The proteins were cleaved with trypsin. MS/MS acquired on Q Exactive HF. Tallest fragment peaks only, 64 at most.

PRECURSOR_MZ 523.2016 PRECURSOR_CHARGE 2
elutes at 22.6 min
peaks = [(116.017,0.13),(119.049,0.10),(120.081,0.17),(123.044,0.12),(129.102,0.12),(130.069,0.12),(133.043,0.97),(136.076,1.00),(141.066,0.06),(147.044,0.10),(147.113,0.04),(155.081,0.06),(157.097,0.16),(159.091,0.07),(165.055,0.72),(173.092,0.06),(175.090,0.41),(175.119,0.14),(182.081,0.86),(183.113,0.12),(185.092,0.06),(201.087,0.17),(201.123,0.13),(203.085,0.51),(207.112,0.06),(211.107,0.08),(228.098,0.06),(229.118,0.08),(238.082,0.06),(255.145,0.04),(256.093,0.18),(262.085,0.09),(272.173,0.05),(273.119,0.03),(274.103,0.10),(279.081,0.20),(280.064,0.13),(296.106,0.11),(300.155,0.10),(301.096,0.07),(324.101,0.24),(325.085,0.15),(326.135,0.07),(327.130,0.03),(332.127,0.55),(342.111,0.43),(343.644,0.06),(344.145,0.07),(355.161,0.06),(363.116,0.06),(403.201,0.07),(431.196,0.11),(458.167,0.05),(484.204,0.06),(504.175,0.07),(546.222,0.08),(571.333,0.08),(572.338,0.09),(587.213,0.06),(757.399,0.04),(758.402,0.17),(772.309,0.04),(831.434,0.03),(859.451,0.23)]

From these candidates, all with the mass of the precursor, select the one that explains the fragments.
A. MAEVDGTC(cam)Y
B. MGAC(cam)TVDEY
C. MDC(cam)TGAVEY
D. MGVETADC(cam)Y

A (MAEVDGTC(cam)Y). b and y ions matched in the spectrum: 6 for A, 1 for B, 1 for C and 2 for D.

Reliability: 99%
Assigned peaks:
m/z 182.081: y1
m/z 342.111: y2
m/z 203.085: b2
m/z 332.127: b3
m/z 431.196: b4
m/z 546.222: b5
m/z 324.101: y2-H2O
m/z 175.090: a2
m/z 403.201: a4
m/z 256.093: internal DGT-H2O
m/z 274.103: internal DGT
m/z 300.155: internal AEV
m/z 326.135: internal EVD-H2O
m/z 344.145: internal EVD
m/z 133.043: immonium C(cam)
m/z 136.076: immonium Y